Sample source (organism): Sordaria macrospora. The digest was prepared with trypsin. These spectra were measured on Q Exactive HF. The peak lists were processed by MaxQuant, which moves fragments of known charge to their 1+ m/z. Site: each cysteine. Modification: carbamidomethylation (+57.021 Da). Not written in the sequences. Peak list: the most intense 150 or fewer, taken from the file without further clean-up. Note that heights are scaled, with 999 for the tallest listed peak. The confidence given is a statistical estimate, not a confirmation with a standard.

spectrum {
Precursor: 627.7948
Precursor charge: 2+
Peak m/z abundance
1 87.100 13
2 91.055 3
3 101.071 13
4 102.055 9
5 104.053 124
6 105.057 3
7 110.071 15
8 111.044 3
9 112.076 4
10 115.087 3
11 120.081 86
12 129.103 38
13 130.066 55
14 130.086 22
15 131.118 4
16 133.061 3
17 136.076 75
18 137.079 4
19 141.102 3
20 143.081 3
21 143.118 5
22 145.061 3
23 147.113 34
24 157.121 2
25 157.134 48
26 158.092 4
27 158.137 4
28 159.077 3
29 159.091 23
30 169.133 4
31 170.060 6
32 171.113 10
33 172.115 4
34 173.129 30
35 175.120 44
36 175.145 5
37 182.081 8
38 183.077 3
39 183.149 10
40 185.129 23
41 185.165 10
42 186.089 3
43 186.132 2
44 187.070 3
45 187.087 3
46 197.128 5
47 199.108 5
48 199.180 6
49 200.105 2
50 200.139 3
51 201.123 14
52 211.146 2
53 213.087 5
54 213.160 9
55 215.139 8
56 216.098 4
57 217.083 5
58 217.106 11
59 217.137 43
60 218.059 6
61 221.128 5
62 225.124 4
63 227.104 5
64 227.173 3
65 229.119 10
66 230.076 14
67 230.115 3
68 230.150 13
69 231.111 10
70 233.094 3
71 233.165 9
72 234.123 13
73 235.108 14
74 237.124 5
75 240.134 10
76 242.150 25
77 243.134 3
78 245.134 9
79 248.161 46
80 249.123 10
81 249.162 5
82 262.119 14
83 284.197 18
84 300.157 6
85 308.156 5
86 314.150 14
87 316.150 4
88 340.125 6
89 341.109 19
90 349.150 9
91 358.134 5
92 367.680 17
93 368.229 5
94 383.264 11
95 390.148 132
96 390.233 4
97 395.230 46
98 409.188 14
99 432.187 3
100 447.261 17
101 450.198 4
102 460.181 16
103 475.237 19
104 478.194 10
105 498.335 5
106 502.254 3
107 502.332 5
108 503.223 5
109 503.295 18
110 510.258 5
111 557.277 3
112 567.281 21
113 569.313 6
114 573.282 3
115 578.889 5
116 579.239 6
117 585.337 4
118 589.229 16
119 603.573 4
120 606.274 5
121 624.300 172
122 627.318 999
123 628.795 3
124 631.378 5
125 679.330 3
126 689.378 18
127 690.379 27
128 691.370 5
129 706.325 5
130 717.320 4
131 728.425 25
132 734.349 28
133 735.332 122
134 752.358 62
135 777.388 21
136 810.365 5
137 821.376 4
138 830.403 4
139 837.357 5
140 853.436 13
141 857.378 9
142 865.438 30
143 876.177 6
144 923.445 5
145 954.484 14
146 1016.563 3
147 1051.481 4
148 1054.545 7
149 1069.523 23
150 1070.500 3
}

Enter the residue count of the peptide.
Residues: 11.

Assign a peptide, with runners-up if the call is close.
(-17.03)-QFMIQGGDFTK [confident, 99%]

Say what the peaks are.
147.113 [y(1)] | 248.161 [y(2)] | 395.230 [y(3)] | 510.258 [y(4)] | 567.281 [y(5)] | 624.300 [y(6)] | 752.358 [y(7)] | 865.438 [y(8)] | 390.148 [b(3)] | 129.103 [y(1)-H2O] | 130.086 [y(1)-NH3] | 230.150 [y(2)-H2O] | 734.349 [y(7)-H2O] | 735.332 [y(7)-NH3] | 367.680 [y(7)-H2O^2+] | 231.111 [a(2)] | 158.092 [internal QG-CO] | 186.089 [internal QG] | 217.137 [internal MI-CO] | 221.128 [internal FT-CO] | 230.076 [internal GGD] | 242.150 [internal IQ] | 245.134 [internal MI] | 249.123 [internal FT] | 358.134 [internal QGGD] | 101.071 [imm(Q)] | 104.053 [imm(M)] | 120.081 [imm(F)] | 105.057 [imm(M) iso1] | 249.162 [y(2) iso1]